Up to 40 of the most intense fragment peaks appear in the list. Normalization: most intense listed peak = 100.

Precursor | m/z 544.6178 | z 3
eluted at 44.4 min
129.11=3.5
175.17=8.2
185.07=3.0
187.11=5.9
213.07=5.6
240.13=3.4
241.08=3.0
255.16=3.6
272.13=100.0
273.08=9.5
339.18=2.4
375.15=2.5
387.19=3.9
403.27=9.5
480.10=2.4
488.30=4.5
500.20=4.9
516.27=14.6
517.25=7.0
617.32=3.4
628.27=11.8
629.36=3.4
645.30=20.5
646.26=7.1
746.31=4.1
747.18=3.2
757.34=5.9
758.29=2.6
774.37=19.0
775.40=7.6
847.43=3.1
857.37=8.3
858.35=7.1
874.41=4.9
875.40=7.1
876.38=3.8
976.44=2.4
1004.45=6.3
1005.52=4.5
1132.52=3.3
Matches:
  RFVLEETEQLDPR | 99%
Matched intensity: 80%
Backbone bonds with an ion: 10 of 12
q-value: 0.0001
Order taken from the database: R1-V3
Marked peaks:
  129.11 a1
  175.17 y1
  255.16 y2-NH3
  272.13 y2
  375.15 a3
  387.19 y3
  403.27 b3
  488.30 a4
  500.20 y4
  516.27 b4
  617.32 a5
  628.27 y5
  629.36 y5 isotope
  645.30 b5
  646.26 b5 isotope
  757.34 y6
  758.29 y6 isotope
  774.37 b6
  775.40 b6 isotope
  857.37 b7-H2O
  875.40 b7
  876.38 b7 isotope
  1004.45 b8
  1005.52 b8 isotope
  1132.52 b9

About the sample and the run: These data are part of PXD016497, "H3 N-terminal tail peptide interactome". This one is from Xenopus laevis. Conditions of this sample: material: egg extract; extract: biotinylated H3.3 N-terminal tail peptide pull-down, streptavidin beads. Enzyme: trypsin. Acquisition details: instrument Orbitrap Fusion, fragmentation HCD. Fragments were measured at unit resolution, so match them within 0.5 m/z.